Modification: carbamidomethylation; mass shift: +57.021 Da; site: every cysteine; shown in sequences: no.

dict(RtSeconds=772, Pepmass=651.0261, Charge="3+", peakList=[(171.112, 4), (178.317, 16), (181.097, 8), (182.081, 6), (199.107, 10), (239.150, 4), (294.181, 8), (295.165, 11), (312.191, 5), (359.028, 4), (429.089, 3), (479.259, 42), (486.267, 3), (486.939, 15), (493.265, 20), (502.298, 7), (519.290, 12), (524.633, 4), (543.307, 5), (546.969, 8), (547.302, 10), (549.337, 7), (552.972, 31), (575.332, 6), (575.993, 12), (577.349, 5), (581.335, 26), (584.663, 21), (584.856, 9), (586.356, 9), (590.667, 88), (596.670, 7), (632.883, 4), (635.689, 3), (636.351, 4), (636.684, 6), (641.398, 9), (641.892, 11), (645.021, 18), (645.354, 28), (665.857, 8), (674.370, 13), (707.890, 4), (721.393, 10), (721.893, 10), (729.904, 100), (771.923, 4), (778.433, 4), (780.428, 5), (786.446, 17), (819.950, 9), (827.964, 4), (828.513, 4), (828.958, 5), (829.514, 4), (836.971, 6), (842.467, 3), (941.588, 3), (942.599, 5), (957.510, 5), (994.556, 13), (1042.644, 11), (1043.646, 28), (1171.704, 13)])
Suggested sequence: RVTERTVDKSTGKPTLY
Confidence: very high
Matched intensity: 39% | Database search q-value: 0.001 | Protein match: Immunoglobulin mu heavy chain (P0DOX6) | Residues: 546-562 | Observed mass: 1950.056 Da | Specificity: one end was not made by the enzyme
Interpreted peaks: b13^2+ = 729.904, b8^2+ = 479.259, p-NH3^3+ = 645.354, y4 = 493.265, p-H2O^3+ = 645.021, y9 = 994.556, y2 = 295.165, b13-NH3^2+ M+1 = 721.893, b13-NH3^2+ = 721.393, b15-H2O^2+ = 819.950, b12^2+ = 665.857, int PTL-H2O = 294.181, y1 = 182.081, b8 = 957.510, b9^2+ = 543.307, b15^2+ = 828.958, int PTL = 312.191, b2-NH3 = 239.150, b14^2+ = 778.433, b4 = 486.267

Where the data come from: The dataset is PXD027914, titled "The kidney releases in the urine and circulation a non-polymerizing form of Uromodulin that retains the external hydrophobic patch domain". Taxonomy: Homo sapiens. Experimental condition: method: Orbitrap Fusion Lumos, chymotrypsin digest, EThcD. Proteolytic enzyme: chymotrypsin. Ions fragmented via HCD.